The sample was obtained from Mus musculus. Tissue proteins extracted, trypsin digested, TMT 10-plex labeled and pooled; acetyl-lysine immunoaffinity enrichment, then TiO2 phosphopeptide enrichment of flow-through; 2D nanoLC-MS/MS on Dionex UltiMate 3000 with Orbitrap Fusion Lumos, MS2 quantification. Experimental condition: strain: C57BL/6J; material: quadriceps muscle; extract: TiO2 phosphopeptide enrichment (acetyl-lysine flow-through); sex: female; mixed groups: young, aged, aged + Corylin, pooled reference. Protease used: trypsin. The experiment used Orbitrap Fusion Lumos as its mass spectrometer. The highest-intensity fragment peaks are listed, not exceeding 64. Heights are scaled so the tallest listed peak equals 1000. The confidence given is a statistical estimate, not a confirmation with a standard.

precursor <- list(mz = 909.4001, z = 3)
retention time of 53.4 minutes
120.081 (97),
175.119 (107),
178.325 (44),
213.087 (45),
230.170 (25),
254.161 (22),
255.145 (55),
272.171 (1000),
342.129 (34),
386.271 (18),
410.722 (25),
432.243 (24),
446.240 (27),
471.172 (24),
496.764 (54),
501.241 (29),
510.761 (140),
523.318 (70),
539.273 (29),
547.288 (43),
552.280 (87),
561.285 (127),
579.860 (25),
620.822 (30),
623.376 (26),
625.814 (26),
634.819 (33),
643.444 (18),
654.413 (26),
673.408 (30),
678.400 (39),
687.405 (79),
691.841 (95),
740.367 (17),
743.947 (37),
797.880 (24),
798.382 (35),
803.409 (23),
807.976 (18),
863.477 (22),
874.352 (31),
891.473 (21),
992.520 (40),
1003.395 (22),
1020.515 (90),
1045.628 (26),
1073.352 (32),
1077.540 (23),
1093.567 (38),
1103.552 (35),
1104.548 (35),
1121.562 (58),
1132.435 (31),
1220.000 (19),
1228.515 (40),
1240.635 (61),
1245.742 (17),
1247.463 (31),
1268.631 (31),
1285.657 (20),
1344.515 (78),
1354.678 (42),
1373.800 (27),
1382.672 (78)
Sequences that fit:
1. [TMT6plex]-RVSVC[Methylthio]AETFNPDEEEEDNDPR [99%]
Molecular formula: C108[13C]4H173N30[15N]O44S2
Monoisotopic mass: 2725.1799 Da
Matched intensity: 79%
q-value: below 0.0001
Identified fragments: y1 175.119, y2 272.171, y4 501.241, y7 874.352, y8 1003.395, y9 1132.435, y10 1247.463, y11 1344.515, b1 386.271, b5++ 410.722, b6 891.473, b6++ 446.240, b7 1020.515, b7++ 510.761, b8 1121.562, b8++ 561.285, b9 1268.631, b9++ 634.819, b10 1382.672, b10++ 691.841, b11++ 740.367, b12++ 797.880, y2-H2O 254.161, y2-NH3 255.145, b4-NH3 654.413, b5-NH3 803.409, b8-H2O 1103.552, b8-H2O++ 552.280, b9-H2O++ 625.814, a6 863.477, a7 992.520, a8 1093.567, a9 1240.635, a10 1354.678, internal PD 213.087, internal PDE 342.129, internal PDEE 471.172, Imm-F 120.081, intact tag 230.170, b12++ iso1 798.382, b8-H2O iso1 1104.548